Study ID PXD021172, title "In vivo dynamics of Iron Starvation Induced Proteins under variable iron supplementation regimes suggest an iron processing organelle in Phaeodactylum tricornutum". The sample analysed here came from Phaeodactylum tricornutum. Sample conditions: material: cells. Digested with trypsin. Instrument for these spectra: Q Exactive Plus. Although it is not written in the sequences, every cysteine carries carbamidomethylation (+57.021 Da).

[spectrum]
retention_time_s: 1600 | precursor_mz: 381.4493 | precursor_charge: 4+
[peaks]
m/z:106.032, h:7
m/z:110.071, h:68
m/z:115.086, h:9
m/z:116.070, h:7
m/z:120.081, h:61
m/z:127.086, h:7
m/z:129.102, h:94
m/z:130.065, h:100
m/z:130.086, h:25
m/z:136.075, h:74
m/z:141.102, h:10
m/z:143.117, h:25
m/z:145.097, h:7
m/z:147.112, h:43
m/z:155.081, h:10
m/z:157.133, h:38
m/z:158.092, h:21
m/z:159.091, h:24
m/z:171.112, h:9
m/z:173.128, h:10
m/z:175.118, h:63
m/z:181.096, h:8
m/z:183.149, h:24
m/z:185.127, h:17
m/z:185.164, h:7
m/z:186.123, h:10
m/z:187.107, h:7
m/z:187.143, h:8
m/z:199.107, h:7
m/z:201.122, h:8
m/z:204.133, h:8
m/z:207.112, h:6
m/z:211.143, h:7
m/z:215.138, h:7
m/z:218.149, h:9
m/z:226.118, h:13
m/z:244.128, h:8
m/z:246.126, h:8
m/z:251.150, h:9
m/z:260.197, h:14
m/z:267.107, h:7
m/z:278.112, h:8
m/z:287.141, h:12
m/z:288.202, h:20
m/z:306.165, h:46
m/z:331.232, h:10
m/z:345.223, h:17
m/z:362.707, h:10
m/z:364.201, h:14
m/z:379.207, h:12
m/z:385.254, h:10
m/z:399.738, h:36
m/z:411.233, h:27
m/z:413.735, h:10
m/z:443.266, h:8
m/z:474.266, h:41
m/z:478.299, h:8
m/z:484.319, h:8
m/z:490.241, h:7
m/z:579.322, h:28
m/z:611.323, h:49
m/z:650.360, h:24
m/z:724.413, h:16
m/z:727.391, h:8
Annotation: 110.071 H immonium, 158.092 y1-NH3, 159.091 W immonium, 175.118 y1, 226.118 b2-H2O, 244.128 b2, 306.165 y5++, 345.223 y3, 362.707 y6++, 411.233 y7++, 474.266 y4, 611.323 y5, 724.413 y6
Possible sequences:
1) DKNGWTPLHEAVR, 99%
Mods: none
Formula: C67H103N21O20
Error: -0.5 ppm
Bonds covered: 7 of 12
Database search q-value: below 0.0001
Precursor neutral mass: 1521.768 Da
Stretches of unproven order: D1-K2, N3-T6, A11-V12